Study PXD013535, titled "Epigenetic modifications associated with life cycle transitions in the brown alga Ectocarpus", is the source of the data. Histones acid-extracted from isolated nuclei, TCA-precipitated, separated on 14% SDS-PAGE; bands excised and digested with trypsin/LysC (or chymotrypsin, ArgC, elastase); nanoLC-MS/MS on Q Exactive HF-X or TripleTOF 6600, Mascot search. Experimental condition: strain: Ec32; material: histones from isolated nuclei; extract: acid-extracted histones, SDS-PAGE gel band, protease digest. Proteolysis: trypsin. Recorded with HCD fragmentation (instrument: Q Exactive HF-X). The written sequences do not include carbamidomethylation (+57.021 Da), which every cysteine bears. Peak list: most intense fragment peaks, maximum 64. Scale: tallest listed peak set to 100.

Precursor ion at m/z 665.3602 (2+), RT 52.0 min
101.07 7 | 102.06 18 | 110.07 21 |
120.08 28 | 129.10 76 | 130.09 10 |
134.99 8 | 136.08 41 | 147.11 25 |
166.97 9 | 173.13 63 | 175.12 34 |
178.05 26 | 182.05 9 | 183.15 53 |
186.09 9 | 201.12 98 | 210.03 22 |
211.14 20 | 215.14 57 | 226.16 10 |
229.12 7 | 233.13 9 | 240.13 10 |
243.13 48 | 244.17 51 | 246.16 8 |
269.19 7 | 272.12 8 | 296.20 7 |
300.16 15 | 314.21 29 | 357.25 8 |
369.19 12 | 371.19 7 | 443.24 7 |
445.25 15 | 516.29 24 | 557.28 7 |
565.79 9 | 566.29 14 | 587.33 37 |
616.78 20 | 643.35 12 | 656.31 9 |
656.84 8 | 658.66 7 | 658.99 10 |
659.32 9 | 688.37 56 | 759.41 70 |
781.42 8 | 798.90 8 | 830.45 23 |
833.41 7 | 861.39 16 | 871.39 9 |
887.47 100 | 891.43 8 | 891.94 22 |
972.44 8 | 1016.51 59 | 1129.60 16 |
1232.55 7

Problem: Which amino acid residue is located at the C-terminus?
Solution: Residue: arginine (R).

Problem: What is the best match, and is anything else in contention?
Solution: SLLEGAATAAAQAR [99%]

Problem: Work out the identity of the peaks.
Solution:
101.07	immonium Q
102.06	immonium E
173.13	a2
175.12	y1
201.12	b2
215.14	int. LE-28
243.13	int. LE
246.16	y2
296.20	b3-18
300.16	int. LEG
314.21	b3
371.19	int. LEGA
443.24	b4
445.25	y4
516.29	y5
587.33	y6
656.84	precursor-17^2+
688.37	y7
759.41	y8
830.45	y9
887.47	y10
1016.51	y11
1129.60	y12

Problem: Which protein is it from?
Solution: Serine/threonine-protein kinase CTR1 (PK, D8LRV2), residues 558 to 571.

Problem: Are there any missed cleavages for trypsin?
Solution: No missed cleavages.